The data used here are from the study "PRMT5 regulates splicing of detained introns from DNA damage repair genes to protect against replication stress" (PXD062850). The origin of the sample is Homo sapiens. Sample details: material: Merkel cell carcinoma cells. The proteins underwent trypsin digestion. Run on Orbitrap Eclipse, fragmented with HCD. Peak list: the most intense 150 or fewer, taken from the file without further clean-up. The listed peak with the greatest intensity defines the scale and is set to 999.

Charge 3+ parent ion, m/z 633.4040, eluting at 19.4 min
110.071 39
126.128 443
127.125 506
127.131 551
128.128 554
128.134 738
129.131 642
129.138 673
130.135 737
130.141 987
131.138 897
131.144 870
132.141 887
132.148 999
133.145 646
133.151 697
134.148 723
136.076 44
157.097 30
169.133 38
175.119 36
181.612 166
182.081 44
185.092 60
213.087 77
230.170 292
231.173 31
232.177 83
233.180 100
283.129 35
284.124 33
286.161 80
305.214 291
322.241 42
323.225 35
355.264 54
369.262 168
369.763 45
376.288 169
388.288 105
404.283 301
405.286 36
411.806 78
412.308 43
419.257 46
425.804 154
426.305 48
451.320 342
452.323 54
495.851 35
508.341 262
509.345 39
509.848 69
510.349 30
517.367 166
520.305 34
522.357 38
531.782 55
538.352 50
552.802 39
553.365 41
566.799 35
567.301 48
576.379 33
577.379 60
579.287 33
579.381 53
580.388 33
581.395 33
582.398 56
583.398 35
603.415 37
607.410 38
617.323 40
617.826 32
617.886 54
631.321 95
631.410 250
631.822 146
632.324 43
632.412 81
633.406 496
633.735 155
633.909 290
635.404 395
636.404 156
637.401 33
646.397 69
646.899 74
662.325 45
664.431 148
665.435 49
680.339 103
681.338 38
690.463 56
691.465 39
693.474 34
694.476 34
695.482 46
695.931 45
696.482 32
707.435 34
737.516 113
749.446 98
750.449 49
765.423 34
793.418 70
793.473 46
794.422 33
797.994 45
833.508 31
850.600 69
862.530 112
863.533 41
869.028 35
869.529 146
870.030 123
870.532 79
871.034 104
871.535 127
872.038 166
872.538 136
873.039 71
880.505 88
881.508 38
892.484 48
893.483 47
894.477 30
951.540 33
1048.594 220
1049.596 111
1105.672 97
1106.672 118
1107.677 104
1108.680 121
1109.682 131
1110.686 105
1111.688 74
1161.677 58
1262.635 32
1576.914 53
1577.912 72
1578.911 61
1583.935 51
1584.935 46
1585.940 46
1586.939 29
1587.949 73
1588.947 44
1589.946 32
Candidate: (+304.21)-K(+304.21)LPASEGVGK(+304.21)
ID confidence: secure
Modifications: a TMTpro tag on the N-terminus, a TMTpro tag on K1 and a TMTpro tag on K10
Chemical formula: C67[13C]21H151N15[15N]6O23
Calculated monoisotopic mass: 1897.1818 Da
Intensity explained: 65%
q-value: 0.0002
Ions assigned:
y1 +K(+304.21) 451.320
y2 +G 508.341
y3 +V 607.410
y4 +G 664.431
y5 +E 793.473
y6 +S 880.505
y7 +A 951.540
y8 +P 1048.594
y9 +L 1161.677
b1 +(+304.21)-K(+304.21) 737.516
b1(2+) 369.262
b2 +L 850.600
b2(2+) 425.804
b4(2+) +PA 509.848
b5(2+) +S 553.365
b6(2+) +E 617.886
b7(2+) +G 646.397
b8(2+) +V 695.931
p(3+) 633.406
cleaved tag 305.214
reporter 126.128
reporter 127.125
reporter 127.131
reporter 128.128
reporter 128.134
reporter 129.131
reporter 129.138
reporter 130.135
reporter 130.141
reporter 131.138
reporter 131.144
reporter 132.141
reporter 132.148
reporter 133.145
reporter 133.151
reporter 134.148
b1(2+) isotope 369.763
b2(2+) isotope 426.305
y1 isotope 452.323
y2 isotope 509.345
b4(2+) isotope 510.349
p(3+) isotope 633.735
b7(2+) isotope 646.899
y4 isotope 665.435
y6 isotope 881.508
y8 isotope 1049.596
Likely also present: (+304.21)-NC(+57.02)TIVSPDAGGAK(+304.21) (3+, m/z 633.35): y2 522.357, b2 579.287, y3 579.381, y4 636.404, b3 680.339, y5 707.435, b4 793.418, b5 892.484, b9 1262.635